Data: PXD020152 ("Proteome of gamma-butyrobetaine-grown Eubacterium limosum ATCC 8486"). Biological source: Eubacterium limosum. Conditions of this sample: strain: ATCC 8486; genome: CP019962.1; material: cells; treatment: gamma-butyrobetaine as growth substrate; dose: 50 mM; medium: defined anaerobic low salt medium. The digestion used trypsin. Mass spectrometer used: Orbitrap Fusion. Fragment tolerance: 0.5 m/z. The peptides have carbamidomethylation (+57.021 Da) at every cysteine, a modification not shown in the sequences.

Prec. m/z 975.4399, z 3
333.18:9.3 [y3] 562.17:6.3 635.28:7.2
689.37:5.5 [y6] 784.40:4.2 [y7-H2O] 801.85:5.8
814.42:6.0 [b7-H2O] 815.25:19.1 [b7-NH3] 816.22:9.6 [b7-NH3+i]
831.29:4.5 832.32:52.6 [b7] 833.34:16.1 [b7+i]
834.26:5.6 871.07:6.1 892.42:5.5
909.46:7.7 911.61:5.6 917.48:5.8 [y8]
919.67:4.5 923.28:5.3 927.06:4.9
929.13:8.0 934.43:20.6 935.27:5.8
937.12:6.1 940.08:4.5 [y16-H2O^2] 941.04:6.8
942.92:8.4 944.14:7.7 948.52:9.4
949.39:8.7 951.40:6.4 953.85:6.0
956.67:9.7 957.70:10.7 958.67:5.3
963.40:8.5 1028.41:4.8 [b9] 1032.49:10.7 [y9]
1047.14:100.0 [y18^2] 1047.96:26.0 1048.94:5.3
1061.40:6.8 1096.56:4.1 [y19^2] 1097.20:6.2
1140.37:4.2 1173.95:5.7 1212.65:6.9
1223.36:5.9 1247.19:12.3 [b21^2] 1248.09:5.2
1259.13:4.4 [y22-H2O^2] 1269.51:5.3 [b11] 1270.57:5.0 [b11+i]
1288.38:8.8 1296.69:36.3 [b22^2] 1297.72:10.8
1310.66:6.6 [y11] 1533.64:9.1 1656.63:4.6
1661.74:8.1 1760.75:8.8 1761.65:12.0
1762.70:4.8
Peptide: M[Oxidation]QNDLDVPVQISEEDYDDIQEVDAK
Estimated confidence: 0.90
Modifications: oxidation on M1; Monoisotopic mass: 2923.2917 Da; Mass error: +2.1 ppm; Share of listed intensity explained: 49%; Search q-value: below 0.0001; Neutral mass: 2923.298 Da